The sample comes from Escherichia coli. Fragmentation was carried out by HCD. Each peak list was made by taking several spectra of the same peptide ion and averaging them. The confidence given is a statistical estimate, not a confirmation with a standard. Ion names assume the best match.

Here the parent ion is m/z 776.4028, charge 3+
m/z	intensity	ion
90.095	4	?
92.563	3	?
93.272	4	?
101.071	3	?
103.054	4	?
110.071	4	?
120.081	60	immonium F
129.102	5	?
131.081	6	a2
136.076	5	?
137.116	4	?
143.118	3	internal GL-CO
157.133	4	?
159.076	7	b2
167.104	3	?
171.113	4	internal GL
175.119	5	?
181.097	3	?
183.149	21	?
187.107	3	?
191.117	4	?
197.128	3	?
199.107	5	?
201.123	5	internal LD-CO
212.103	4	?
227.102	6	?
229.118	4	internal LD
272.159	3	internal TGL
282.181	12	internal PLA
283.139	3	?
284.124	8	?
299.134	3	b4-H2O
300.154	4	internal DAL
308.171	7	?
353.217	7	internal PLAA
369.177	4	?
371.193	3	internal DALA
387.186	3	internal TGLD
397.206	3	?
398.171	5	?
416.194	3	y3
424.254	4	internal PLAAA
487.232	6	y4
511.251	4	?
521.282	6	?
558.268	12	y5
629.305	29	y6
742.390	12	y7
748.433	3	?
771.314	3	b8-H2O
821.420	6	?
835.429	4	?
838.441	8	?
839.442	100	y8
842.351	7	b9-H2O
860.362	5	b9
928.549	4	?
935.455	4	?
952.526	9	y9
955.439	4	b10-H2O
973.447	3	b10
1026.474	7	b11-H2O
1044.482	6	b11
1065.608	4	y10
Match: SATGLDEDALAFALLPLAAAC[Carbamidomethyl]AR[Label:13C(6)15N(4)]
Confidence: 0.99
Runners-up: none
Elemental formula: C95[13C]6H165N23[15N]4O33S
Intensity explained: 67%
Protein: Cytidine deaminase (cdd, P0ABF6)
Species: Escherichia coli
Residues the ladder does not order: S1-A2, T3-A9, F12-A13, C21-R23